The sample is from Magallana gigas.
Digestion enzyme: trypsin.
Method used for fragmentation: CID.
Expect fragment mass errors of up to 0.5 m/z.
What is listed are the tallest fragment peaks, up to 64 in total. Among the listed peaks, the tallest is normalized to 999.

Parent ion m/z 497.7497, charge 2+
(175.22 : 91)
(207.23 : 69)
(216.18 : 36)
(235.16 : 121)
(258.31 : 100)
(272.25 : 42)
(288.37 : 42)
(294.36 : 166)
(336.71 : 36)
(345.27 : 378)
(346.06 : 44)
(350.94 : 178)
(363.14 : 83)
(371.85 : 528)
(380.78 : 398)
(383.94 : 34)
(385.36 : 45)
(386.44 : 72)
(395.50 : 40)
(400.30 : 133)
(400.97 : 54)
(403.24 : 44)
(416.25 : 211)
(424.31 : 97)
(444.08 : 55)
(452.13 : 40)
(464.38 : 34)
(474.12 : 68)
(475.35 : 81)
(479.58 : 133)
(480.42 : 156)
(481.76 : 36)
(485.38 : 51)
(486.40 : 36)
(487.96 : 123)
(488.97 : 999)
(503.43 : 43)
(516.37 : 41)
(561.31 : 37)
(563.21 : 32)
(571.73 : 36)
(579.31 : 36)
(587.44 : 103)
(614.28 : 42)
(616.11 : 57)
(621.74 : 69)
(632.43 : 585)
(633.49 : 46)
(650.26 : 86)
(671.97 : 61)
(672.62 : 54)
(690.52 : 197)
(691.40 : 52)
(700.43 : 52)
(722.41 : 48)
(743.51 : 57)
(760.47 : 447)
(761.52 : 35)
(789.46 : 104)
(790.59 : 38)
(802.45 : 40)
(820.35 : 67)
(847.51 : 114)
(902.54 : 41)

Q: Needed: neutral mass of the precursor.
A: 993.485 Da; that is (m/z − 1.00728) times 2.

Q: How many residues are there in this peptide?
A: It has 9 residues.

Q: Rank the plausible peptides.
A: FSQESAGLR, firm

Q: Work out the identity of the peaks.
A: y(1) (175.22) | y(2) (288.37) | y(3) (345.27) | y(4) (416.25) | y(5) (503.43) | y(6) (632.43) | y(7) (760.47) | y(7)^2+ (380.78) | y(8) (847.51) | y(8)^2+ (424.31) | b(2) (235.16) | b(3) (363.14) | b(5) (579.31) | b(6) (650.26) | b(8) (820.35) | y(5)-H2O (485.38) | y(6)-H2O (614.28) | y(7)-NH3 (743.51) | y(7)-H2O^2+ (371.85) | b(5)-H2O (561.31) | b(8)-H2O (802.45) | a(2) (207.23) | prec-H2O^2+ (488.97) | y(6) iso1 (633.49) | y(7) iso1 (761.52)

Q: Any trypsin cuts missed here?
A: Missed sites: 0.

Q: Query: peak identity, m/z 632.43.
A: Ion y(6) is the peak at m/z 632.43: the last 6 residues (ESAGLR), charge 1+.

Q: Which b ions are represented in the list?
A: b2, b3, b5, b6 and b8.